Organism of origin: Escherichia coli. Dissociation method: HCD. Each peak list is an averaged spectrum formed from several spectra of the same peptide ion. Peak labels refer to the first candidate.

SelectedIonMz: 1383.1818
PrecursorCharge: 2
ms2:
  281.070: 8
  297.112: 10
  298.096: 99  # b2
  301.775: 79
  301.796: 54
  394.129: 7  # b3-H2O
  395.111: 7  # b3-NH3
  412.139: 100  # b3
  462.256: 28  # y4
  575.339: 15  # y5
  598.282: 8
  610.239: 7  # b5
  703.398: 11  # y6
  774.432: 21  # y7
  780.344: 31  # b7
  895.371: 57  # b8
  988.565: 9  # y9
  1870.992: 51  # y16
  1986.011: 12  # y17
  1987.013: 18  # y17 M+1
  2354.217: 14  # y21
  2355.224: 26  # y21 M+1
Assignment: C[Carbamidomethyl]HNPTGIDPTLEQWQTLAQLSVEK (good)
Calculated mass: 2764.3490 Da
Intensity explained: 76%
Protein's organism: Escherichia coli
Residues the ladder does not order: C1-H2, P4-T5, G6-I7, P9-Q15, T16-L17, S21-K24